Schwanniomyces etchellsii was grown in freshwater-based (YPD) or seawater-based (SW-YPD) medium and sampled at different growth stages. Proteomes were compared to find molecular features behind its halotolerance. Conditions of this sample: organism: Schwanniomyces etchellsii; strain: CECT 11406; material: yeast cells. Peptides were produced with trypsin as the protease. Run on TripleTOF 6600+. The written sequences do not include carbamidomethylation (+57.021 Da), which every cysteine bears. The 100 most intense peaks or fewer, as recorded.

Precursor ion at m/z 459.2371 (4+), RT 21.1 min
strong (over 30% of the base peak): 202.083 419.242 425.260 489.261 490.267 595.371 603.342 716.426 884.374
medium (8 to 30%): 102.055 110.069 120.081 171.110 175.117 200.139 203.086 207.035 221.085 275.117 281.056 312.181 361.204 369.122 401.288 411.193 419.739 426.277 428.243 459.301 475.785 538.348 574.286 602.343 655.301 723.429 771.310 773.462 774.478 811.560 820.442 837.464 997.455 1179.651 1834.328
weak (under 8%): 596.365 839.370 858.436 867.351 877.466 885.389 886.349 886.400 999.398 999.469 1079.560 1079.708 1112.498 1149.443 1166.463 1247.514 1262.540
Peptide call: LCHLMDNINQGLLHR (very strong, 99%)
Chemical formula: C77H128N26O22S2; Intensity explained: 35%; Bond coverage: 10 of 14; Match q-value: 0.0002; Order taken from the database: C2-M5, D6-N7
Assigned peaks:
m/z 110.069: imm. H
m/z 175.117: y1
m/z 312.181: y2
m/z 419.242: y7²⁺
m/z 425.260: y3
m/z 475.785: y8²⁺
m/z 538.348: y4
m/z 574.286: y14³⁺
m/z 595.371: y5
m/z 655.301: b5
m/z 723.429: y6
m/z 820.442: y7-NH3
m/z 837.464: y7
m/z 867.351: b7-NH3
m/z 884.374: b7
m/z 997.455: b8